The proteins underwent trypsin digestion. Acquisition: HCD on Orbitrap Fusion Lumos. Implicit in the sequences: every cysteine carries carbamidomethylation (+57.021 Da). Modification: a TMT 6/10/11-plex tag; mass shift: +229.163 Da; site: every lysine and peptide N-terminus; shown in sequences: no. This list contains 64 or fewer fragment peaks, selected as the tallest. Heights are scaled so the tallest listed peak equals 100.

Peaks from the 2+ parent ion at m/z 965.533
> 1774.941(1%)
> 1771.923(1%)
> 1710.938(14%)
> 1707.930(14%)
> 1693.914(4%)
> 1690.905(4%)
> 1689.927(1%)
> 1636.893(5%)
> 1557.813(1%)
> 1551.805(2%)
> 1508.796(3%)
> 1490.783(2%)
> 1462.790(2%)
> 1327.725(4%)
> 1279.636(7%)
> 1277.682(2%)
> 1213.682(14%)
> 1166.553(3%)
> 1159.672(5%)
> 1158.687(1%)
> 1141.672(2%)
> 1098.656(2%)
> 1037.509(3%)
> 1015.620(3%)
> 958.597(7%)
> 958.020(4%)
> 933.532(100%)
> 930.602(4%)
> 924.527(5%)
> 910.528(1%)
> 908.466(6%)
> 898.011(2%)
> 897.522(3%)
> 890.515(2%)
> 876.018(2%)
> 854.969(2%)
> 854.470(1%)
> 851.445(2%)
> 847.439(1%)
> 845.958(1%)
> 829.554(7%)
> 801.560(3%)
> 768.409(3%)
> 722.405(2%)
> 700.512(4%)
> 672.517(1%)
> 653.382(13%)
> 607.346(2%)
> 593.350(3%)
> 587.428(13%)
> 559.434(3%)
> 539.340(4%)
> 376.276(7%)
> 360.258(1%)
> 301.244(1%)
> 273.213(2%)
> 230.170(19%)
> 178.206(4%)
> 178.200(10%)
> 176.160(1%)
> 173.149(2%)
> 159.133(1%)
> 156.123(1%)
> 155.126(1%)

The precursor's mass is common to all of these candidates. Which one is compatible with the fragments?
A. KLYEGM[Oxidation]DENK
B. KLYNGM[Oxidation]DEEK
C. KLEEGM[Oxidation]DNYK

C, peptide KLEEGM[Oxidation]DNYK. Matched b and y ions by option: 3 for A, 3 for B and 10 for C.

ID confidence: 99%
Labelled peaks: 933.532 (p-CH4SO++); 230.170 (cleaved tag); 1213.682 (b7-CH4SO); 653.382 (y3); 587.428 (b1); 829.554 (b3); 376.276 (y1); 958.597 (b4); 1279.636 (y9-CH4SO); 908.466 (y6-CH4SO); 1327.725 (b8-CH4SO); 539.340 (y2); 700.512 (b2); 930.602 (a4); 1166.553 (y8-CH4SO); 1015.620 (b5); 1037.509 (y7-CH4SO); 559.434 (a1); 768.409 (y4); 801.560 (a3); 1490.783 (b9-CH4SO); 1098.656 (b6-CH4SO); 851.445 (y5-CH4SO); 1277.682 (b7); 672.517 (a2)